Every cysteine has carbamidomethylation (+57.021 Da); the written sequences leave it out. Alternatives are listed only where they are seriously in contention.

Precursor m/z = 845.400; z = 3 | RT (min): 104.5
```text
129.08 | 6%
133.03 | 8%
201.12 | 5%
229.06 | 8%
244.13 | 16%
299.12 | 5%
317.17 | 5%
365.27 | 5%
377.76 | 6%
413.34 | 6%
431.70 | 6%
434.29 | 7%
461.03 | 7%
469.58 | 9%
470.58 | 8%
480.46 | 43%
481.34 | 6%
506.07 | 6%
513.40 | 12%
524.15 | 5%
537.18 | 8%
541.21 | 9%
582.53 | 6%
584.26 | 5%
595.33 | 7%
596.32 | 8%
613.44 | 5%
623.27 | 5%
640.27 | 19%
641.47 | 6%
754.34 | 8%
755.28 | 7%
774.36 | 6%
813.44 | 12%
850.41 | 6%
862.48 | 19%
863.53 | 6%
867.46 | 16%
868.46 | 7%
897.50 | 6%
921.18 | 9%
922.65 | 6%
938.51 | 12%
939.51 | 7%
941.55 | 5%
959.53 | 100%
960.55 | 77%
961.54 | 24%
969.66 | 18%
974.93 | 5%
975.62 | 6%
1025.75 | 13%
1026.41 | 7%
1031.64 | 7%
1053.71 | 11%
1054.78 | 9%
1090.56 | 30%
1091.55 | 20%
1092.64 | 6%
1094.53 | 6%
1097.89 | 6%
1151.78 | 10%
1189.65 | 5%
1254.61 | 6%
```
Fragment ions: 365.27 = y3 | 537.18 = y5 | 862.48 = y8 | 431.70 = y8(2+) | 959.53 = y9 | 480.46 = y9(2+) | 1090.56 = y10 | 1189.65 = y11 | 595.33 = y11(2+) | 299.12 = b3 | 413.34 = b4 | 541.21 = b5 | 640.27 = b6 | 754.34 = b7 | 867.46 = b8 | 938.51 = b9 | 129.08 = y1-H2O | 201.12 = y2-NH3 | 941.55 = y9-H2O | 524.15 = b5-NH3 | 623.27 = b6-NH3 | 850.41 = b8-NH3 | 584.26 = b11-H2O(2+) | 863.53 = y8 13C | 868.46 = b8 13C | 939.51 = b9 13C | 960.55 = y9 13C | 1091.55 = y10 13C
Likeliest peptide: PNSNQVNLASCCVMPPDLTAFAK
Confidence: 99%
PTMs: only the fixed ones
Elemental formula: C107H172N30O35S3
Calculated mass: 2533.1764 Da
Cleavages seen: 13 of 22
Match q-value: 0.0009
Stretches of unproven order: P1-S3, S10-C12, P16-L18, T19-A20, F21-K23

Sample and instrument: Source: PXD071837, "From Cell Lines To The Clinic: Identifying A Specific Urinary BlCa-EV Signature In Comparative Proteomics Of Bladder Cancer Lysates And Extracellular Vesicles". The sample was obtained from Homo sapiens. The peptides result from digestion with trypsin. The peptide ions were fragmented by HCD; the mass spectrometer was Orbitrap Eclipse. Expect fragment mass errors of up to 0.5 m/z.